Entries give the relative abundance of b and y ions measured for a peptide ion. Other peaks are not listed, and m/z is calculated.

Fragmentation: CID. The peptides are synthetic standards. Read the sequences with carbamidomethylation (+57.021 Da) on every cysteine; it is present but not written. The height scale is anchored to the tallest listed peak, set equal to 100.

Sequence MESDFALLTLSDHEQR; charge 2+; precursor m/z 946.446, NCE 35
303.18 (7) y(2); 348.12 (2) b(3); 432.22 (5) y(3); 463.15 (5) b(4); 549.78 (2) y(9)²⁺; 569.28 (35) y(4); 610.22 (2) b(5); 641.84 (3) y(11)²⁺; 681.25 (8) b(6); 684.31 (18) y(5);
715.38 (23) y(12)²⁺; 730.84 (3) b(13)²⁺; 771.34 (67) y(6); 772.89 (26) y(13)²⁺; 794.34 (16) b(7); 795.36 (8) b(14)²⁺; 816.40 (30) y(14)²⁺; 859.39 (5) b(15)²⁺; 880.93 (1) y(15)²⁺; 884.42 (50) y(7);
907.42 (19) b(8); 985.47 (100) y(8); 1008.47 (7) b(9); 1098.55 (75) y(9); 1121.55 (5) b(10); 1208.59 (3) b(11); 1211.64 (40) y(10); 1282.68 (21) y(11); 1323.61 (2) b(12); 1429.74 (5) y(12);
1460.67 (7) b(13); 1589.72 (12) b(14); 1631.80 (1) y(14); 1717.77 (5) b(15)

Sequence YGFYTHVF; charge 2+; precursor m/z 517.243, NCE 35
166.09 (24) y(1); 221.09 (47) b(2); 265.15 (10) y(2); 333.67 (1) y(5)²⁺; 368.16 (45) b(3); 385.17 (4) b(6)²⁺; 402.21 (21) y(3); 407.20 (41) y(6)²⁺; 434.70 (66) b(7)²⁺; 435.71 (17) y(7)²⁺;
503.26 (89) y(4); 531.22 (8) b(4); 632.27 (5) b(5); 666.32 (100) y(5); 769.33 (17) b(6); 813.39 (77) y(6); 868.40 (47) b(7); 870.41 (39) y(7)

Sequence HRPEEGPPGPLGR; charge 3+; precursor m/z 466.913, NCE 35
173.12 (1) y(3)²⁺; 175.12 (2) y(1); 221.64 (3) y(4)²⁺; 232.14 (2) y(2); 260.63 (3) b(4)²⁺; 294.17 (16) b(2); 298.68 (7) y(6)²⁺; 325.16 (7) b(5)²⁺; 345.22 (5) y(3); 347.21 (52) y(7)²⁺;
353.67 (25) b(6)²⁺; 375.72 (4) y(8)²⁺; 402.19 (76) b(7)²⁺; 440.24 (2) y(9)²⁺; 442.28 (19) y(4); 450.72 (12) b(8)²⁺; 479.23 (13) b(9)²⁺; 499.30 (21) y(5); 520.26 (3) b(4); 527.76 (1) b(10)²⁺;
553.29 (27) y(11)²⁺; 584.30 (3) b(11)²⁺; 596.35 (100) y(6); 612.81 (2) b(12)²⁺; 631.34 (12) y(12)²⁺; 649.31 (8) b(5); 693.40 (5) y(7); 706.33 (43) b(6); 750.43 (5) y(8); 803.38 (1) b(7);
879.47 (2) y(9)

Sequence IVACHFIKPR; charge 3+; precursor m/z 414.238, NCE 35
213.16 (6) b(2); 399.24 (2) y(6)²⁺; 479.26 (2) y(7)²⁺; 513.35 (4) y(4); 514.78 (100) y(8)²⁺; 564.31 (18) y(9)²⁺

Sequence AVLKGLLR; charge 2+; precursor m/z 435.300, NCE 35
171.11 (16) b(2); 175.12 (11) y(1); 284.20 (8) b(3); 288.20 (6) y(2); 293.71 (12) y(5)²⁺; 348.24 (2) b(7)²⁺; 350.25 (83) y(6)²⁺; 399.78 (12) y(7)²⁺; 401.29 (7) y(3); 412.29 (4) b(4);
458.31 (100) y(4); 469.31 (2) b(5); 582.40 (2) b(6); 586.40 (45) y(5); 695.48 (5) b(7); 699.49 (38) y(6)